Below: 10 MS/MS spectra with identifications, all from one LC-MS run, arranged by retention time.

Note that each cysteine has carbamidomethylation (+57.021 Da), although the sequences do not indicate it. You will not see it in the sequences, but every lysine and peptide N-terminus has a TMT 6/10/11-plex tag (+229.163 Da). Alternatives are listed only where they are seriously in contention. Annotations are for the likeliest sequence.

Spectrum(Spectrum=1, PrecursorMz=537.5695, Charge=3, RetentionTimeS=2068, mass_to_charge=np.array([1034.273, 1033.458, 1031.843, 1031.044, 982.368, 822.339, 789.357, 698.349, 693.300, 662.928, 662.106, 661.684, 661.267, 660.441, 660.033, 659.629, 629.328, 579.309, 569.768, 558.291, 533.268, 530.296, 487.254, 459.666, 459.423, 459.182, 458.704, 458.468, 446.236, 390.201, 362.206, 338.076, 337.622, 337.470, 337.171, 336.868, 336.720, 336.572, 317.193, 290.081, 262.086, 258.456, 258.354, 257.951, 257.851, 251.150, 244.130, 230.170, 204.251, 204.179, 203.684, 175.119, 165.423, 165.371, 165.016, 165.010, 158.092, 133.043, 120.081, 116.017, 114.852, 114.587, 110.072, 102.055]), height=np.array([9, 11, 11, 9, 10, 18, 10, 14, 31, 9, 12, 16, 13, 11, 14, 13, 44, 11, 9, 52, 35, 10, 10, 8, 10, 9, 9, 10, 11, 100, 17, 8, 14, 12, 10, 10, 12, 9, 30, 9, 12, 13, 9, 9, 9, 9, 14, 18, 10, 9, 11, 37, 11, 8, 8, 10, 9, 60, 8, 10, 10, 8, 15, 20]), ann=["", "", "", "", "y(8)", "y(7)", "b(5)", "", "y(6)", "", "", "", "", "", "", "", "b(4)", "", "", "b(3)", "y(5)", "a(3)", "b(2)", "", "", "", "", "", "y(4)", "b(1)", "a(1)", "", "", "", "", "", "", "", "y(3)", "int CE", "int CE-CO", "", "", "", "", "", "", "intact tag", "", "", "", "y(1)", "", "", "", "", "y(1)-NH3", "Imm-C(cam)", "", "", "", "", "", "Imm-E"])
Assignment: CPAACECSEAAR, probability 99%
Elemental formula: C59[13C]4H104N19[15N]O23S3; Precursor neutral mass: 1609.687 Da

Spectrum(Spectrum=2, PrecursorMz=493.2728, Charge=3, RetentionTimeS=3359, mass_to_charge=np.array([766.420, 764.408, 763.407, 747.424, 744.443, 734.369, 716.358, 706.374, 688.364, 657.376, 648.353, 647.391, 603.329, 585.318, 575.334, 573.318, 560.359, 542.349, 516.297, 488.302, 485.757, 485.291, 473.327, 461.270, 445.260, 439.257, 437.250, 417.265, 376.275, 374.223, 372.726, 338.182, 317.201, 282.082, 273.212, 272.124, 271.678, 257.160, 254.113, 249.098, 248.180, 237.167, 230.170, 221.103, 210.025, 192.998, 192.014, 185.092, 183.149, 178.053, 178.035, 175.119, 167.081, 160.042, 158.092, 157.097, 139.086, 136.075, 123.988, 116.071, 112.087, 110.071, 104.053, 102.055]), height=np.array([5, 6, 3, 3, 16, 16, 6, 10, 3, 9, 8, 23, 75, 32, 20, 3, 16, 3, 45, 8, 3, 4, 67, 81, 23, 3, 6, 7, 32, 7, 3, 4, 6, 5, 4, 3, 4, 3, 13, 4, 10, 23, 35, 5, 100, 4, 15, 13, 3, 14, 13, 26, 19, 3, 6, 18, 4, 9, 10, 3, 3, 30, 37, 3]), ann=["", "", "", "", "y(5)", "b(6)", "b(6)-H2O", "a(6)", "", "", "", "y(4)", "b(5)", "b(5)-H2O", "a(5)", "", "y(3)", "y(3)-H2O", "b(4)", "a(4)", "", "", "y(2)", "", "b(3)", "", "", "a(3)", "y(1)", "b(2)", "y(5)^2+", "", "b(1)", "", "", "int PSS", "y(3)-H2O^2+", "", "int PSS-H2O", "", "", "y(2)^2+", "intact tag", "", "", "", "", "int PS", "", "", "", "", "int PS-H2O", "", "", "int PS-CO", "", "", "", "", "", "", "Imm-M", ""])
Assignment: SGAASMPSSPK, probability 99%
Elemental formula: C57[13C]8H110N14[15N]2O20S; Precursor neutral mass: 1476.797 Da

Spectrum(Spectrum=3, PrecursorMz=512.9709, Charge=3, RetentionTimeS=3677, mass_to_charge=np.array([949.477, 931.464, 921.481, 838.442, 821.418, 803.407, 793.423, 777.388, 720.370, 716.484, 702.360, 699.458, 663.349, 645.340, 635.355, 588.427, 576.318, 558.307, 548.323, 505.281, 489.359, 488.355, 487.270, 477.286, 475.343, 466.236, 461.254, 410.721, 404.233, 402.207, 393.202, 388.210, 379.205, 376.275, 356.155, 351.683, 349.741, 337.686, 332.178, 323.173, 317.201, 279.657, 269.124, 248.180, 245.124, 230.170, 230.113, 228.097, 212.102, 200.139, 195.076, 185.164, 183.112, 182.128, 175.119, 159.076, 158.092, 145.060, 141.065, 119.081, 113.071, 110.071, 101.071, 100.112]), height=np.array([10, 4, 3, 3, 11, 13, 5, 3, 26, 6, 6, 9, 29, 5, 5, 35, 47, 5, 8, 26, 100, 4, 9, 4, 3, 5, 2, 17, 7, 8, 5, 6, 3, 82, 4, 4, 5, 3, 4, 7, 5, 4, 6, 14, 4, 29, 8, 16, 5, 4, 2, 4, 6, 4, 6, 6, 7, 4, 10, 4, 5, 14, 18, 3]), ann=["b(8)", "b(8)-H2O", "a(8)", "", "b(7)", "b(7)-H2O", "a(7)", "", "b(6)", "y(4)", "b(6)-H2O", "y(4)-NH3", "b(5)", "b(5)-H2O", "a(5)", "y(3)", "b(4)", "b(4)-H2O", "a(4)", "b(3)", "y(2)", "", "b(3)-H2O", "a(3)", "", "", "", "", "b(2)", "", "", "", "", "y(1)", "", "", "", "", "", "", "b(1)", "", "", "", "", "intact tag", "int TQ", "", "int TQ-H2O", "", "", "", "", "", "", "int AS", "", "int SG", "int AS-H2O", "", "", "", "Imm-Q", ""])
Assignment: SSTASGTQVLK, probability 99%
Elemental formula: C60[13C]8H119N15[15N]2O22; Precursor neutral mass: 1535.891 Da

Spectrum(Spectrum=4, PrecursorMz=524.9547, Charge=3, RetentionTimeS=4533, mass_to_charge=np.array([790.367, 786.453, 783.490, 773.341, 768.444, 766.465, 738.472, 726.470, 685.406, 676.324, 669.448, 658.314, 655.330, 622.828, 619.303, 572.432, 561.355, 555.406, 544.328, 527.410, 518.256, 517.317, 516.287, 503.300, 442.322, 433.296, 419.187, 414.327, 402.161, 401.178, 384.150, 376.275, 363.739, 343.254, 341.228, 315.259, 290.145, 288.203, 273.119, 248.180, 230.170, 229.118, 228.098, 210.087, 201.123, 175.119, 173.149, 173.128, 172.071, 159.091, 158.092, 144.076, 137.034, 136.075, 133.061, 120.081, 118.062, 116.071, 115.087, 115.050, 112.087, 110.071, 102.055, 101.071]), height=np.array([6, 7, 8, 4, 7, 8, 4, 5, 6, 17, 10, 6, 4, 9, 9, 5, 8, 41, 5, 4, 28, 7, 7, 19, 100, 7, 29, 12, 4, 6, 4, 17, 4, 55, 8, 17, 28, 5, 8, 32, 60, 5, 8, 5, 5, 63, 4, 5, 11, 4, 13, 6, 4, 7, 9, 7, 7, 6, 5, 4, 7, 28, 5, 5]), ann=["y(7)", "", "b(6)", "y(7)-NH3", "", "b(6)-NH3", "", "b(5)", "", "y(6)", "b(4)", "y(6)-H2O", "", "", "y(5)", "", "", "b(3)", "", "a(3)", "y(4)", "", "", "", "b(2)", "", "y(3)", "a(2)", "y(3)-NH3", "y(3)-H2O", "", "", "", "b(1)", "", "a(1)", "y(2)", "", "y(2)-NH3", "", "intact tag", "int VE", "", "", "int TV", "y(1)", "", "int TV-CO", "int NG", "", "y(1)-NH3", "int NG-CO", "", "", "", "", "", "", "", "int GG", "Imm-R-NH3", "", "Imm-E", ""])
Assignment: LVINGGNGTVEDR, probability 99%
Elemental formula: C63[13C]4H114N19[15N]O23; Precursor neutral mass: 1571.842 Da

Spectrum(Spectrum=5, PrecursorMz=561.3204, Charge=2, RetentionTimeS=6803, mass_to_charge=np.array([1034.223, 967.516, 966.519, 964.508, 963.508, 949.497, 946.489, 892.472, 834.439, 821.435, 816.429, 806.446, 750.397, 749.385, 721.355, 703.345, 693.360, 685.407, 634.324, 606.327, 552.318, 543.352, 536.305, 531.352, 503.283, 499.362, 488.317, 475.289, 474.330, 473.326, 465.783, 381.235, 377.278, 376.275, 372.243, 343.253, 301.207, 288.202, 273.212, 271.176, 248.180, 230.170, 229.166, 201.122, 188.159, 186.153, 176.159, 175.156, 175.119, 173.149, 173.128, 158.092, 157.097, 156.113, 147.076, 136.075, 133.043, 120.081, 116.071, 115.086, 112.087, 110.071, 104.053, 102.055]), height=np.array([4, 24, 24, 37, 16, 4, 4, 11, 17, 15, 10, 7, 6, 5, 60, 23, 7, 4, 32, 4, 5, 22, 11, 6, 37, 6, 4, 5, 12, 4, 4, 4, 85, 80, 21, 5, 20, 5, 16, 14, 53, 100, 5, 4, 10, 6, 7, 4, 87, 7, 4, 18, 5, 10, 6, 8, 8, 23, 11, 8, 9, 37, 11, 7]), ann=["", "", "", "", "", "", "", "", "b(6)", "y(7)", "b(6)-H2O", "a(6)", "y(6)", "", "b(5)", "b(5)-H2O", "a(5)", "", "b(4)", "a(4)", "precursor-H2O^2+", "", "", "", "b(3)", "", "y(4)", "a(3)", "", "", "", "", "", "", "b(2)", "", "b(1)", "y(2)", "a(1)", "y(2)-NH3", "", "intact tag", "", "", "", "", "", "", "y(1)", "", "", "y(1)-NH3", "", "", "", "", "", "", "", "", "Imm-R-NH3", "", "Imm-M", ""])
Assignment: AAMMSLLR, probability 99%
Elemental formula: C45[13C]4H89N12[15N]O12S2; Precursor neutral mass: 1120.626 Da

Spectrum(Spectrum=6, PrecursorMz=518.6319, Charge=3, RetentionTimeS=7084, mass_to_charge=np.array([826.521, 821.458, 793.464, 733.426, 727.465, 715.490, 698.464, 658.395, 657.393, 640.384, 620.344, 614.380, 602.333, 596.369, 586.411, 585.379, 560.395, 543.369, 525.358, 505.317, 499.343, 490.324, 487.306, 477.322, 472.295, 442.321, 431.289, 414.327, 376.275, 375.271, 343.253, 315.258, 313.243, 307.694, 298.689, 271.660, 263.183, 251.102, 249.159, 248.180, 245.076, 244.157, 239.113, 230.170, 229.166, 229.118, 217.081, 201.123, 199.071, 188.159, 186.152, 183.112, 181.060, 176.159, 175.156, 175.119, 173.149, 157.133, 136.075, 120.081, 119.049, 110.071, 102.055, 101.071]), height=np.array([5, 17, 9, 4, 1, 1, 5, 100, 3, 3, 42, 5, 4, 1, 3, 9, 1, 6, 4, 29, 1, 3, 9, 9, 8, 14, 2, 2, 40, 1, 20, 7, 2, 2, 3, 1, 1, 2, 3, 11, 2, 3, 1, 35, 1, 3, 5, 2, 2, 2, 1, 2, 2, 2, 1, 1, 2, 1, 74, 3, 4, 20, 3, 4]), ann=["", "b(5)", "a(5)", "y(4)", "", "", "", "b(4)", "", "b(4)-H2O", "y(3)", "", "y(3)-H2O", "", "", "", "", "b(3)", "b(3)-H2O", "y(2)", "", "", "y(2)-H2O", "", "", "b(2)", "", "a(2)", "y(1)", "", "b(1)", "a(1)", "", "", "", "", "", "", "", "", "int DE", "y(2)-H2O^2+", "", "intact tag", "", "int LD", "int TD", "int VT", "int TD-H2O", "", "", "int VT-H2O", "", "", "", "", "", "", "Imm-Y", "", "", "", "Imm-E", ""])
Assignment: LVTDYLDEK, probability 99%
Elemental formula: C65[13C]8H118N12[15N]2O22; Precursor neutral mass: 1552.874 Da

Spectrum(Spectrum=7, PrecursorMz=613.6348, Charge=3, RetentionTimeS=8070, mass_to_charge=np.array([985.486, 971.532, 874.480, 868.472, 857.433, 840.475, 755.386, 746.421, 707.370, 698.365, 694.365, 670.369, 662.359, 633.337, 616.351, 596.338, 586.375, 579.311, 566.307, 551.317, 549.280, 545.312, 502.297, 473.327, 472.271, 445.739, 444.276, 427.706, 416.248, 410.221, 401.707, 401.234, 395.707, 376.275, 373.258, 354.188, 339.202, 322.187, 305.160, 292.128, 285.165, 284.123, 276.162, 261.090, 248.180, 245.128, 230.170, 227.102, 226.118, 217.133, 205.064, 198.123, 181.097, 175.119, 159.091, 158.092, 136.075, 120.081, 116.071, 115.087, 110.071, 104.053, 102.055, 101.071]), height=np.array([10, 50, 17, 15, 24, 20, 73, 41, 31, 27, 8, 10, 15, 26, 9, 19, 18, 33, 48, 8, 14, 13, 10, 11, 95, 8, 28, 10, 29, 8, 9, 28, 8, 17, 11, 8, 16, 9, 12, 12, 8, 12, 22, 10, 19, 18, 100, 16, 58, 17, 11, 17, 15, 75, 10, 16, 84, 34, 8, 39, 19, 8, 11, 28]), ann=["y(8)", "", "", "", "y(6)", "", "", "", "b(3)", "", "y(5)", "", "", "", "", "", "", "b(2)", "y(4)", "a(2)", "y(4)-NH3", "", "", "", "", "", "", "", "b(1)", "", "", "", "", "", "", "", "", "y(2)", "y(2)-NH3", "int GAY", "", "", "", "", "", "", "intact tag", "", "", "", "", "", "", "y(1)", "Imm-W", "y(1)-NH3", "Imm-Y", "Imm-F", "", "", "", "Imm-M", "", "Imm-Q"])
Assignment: WYQM[+15.9949]GAYQPFFR, probability 99%
Elemental formula: C86[13C]4H120N19[15N]O20S; Precursor neutral mass: 1837.883 Da

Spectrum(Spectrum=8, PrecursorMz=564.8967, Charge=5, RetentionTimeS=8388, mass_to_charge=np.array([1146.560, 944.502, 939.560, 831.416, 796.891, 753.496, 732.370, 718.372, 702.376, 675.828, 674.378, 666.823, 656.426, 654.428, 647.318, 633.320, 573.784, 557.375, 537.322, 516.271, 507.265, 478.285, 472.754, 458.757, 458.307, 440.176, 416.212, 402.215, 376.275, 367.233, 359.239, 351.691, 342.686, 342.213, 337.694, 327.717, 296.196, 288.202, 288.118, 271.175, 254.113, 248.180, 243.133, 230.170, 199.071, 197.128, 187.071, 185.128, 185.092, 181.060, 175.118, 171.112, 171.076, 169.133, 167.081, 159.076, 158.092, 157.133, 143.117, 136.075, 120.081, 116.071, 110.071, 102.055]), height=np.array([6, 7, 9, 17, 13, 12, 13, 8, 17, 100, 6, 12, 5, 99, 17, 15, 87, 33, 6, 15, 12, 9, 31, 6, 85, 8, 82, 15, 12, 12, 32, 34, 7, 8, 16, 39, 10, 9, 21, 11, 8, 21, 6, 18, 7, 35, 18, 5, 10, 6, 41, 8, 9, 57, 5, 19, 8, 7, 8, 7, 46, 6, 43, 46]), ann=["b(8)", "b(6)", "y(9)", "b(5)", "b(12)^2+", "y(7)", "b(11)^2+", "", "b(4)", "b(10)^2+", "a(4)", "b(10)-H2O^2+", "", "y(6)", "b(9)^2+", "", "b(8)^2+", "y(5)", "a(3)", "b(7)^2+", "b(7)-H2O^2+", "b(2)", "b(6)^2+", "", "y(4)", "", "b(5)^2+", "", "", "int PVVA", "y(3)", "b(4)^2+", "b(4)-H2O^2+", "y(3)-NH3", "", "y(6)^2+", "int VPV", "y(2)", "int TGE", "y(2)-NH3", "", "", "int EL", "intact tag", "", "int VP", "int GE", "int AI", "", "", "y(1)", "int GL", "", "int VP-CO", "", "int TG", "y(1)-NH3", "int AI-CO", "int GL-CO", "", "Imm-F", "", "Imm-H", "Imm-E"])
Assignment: TFSHELSDFGLESTTGEVPVVAIR, probability 99%
Elemental formula: C123[13C]4H199N30[15N]O41; Precursor neutral mass: 2819.447 Da

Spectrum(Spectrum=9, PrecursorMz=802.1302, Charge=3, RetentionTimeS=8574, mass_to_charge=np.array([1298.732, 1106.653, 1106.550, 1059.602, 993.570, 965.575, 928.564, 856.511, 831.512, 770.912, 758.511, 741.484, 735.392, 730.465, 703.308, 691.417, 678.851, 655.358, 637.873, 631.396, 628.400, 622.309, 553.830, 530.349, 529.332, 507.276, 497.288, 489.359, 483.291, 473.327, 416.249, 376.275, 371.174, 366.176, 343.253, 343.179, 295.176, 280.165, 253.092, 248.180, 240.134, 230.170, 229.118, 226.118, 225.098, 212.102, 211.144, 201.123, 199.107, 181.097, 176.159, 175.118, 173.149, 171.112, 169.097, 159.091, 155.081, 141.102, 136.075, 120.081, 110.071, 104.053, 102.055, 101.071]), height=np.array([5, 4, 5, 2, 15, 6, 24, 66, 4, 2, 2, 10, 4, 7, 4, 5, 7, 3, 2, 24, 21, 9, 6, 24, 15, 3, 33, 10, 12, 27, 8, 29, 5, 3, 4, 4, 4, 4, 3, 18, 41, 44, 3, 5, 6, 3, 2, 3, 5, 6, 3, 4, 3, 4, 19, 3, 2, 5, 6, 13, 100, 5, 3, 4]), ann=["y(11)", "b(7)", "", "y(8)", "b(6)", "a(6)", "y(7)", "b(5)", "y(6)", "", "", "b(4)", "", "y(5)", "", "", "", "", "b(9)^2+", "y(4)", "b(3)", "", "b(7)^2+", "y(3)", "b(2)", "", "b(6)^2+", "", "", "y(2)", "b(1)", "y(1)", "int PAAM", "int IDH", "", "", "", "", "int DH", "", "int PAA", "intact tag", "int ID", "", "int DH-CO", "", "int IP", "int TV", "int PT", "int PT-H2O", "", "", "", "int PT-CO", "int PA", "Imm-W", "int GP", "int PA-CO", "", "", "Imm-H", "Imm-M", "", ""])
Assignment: WLVIDHIPAAMPTVTGPK, probability 99%
Elemental formula: C107[13C]8H184N24[15N]2O27S; Precursor neutral mass: 2403.369 Da

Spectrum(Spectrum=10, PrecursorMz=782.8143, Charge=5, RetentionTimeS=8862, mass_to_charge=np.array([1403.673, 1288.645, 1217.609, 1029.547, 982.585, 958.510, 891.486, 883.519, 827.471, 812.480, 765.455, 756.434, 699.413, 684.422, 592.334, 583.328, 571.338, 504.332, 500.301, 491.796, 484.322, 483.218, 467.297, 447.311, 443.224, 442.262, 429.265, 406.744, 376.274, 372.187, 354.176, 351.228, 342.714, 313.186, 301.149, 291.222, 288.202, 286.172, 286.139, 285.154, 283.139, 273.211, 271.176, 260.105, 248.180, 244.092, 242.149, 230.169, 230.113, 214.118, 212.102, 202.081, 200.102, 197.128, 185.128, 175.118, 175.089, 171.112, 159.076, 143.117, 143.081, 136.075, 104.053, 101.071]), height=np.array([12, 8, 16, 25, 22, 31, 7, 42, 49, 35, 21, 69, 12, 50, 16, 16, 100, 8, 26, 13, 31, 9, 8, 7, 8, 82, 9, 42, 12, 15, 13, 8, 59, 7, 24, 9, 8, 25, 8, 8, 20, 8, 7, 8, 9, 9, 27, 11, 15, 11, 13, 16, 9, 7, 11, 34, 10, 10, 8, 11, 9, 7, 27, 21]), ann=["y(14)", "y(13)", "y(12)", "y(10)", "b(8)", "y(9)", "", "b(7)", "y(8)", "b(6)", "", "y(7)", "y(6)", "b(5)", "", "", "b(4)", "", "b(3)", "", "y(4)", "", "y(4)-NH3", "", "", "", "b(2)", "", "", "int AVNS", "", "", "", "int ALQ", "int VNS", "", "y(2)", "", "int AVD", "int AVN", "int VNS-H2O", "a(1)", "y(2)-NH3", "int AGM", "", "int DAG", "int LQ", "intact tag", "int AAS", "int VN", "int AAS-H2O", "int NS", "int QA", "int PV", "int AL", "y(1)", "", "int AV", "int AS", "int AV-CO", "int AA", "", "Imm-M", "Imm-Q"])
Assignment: AQAALQAVNSVQSGNLALAASAAAVDAGMAMAGQSPVLR, probability 90%
Elemental formula: C162[13C]4H282N49[15N]O54S2; Precursor neutral mass: 3909.035 Da

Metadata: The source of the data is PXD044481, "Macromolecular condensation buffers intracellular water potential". organism=Mus musculus. Sample details: material: primary lung fibroblasts; tmt channels: control, hypoosmotic, hyperosmotic, low temperature, high temperature (duplicates) mixed in one run. For digestion, trypsin was used. Instrument: Q Exactive, HCD.